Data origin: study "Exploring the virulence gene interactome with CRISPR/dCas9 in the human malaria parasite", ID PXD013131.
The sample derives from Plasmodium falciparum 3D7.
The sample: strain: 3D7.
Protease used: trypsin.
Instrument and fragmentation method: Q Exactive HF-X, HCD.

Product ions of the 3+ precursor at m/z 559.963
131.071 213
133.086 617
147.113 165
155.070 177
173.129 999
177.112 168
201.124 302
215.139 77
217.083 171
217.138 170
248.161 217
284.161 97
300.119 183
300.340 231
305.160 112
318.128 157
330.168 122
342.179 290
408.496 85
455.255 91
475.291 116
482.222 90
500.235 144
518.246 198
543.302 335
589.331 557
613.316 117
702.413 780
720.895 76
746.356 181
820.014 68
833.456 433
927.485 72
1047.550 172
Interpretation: SLTDTIDVMINNITK
Probability correct: 99%
Share of listed intensity explained: 69%; Bond coverage: 10 of 14; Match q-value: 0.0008; Protein's organism: Plasmodium falciparum; Observed mass: 1676.867 Da; Order taken from the database: S1-L2, T3-T5, N12-I13
Peaks accounted for:
m/z 147.113: y1
m/z 173.129: a2
m/z 201.124: b2
m/z 215.139: int LT
m/z 217.083: int TD
m/z 248.161: y2
m/z 284.161: b3-H2O
m/z 300.119: int TDT-H2O
m/z 318.128: int TDT
m/z 330.168: int LTD
m/z 342.179: int INN
m/z 475.291: y4
m/z 500.235: b5-H2O
m/z 518.246: b5
m/z 589.331: y5
m/z 613.316: b6-H2O
m/z 702.413: y6
m/z 746.356: b7
m/z 833.456: y7
m/z 1047.550: y9